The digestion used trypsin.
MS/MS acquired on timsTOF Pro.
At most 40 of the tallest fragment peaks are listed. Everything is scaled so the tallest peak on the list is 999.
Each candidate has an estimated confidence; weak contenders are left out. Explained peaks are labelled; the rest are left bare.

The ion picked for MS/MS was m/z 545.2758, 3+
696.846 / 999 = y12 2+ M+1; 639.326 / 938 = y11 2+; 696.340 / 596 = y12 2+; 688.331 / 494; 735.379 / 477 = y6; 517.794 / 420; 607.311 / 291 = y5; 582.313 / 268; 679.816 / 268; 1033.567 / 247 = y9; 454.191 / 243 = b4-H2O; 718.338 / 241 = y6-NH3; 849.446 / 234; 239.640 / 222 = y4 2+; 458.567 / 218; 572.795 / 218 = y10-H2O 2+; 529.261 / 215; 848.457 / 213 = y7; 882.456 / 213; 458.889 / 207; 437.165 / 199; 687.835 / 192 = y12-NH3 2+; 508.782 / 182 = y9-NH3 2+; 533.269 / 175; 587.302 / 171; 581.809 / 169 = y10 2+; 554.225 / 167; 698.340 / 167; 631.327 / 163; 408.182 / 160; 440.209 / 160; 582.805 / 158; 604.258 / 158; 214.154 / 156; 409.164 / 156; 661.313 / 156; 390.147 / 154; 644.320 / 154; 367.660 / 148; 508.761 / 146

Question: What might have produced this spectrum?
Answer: ELNDEGKIQEMISK, probability 0.99